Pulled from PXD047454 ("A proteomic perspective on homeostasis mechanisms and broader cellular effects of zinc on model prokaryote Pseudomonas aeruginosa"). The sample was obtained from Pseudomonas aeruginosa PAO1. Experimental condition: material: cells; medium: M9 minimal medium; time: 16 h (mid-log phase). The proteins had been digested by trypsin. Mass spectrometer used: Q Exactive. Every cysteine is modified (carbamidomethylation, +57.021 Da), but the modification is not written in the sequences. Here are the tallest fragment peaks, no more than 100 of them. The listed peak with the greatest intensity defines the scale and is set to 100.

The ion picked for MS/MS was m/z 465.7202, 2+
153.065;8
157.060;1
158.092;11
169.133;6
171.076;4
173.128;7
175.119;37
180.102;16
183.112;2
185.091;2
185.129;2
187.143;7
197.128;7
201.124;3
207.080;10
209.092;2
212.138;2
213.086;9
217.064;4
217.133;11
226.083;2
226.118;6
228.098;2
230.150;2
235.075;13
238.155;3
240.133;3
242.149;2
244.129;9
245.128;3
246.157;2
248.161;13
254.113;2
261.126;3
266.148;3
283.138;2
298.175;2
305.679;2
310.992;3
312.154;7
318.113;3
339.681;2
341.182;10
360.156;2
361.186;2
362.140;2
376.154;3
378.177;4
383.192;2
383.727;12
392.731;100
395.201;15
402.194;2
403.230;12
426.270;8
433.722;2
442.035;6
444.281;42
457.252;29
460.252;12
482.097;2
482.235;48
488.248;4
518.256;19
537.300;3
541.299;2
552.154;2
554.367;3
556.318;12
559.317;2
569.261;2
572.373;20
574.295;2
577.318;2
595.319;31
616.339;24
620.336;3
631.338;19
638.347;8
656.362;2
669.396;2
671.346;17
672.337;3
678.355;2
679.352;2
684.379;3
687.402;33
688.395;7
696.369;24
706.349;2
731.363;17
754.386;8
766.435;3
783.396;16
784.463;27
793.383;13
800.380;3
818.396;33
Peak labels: y(1) +R (175.119) | y(3) +GY (395.201) | y(4) +S (482.235) | y(5) +L (595.319) | y(6) +T (696.369) | y(7) +S (783.396) | b(2) +M(ox)S (235.075) | y(1)-17 (158.092) | y(3)-17 (378.177) | y(6)-18 (678.355) | y(6)-18^2+ (339.681) | b(2)-64 (171.076) | b(2)-18 (217.064) | b(3)-18 (318.113) | a(2) (207.080) | parent-64^2+ (433.722)
Candidates, best first:
1. M(ox)STLSGYR | firm, 99%
Calculated monoisotopic mass: 929.4277 Da
Intensity explained: 24%
Backbone bonds with an ion: 6 of 7
Protein match: Glutamine--tRNA ligase (glnS, Q9I2U8)
Precursor neutral mass: 929.426 Da
Order not fixed by the main ion series: G6-Y7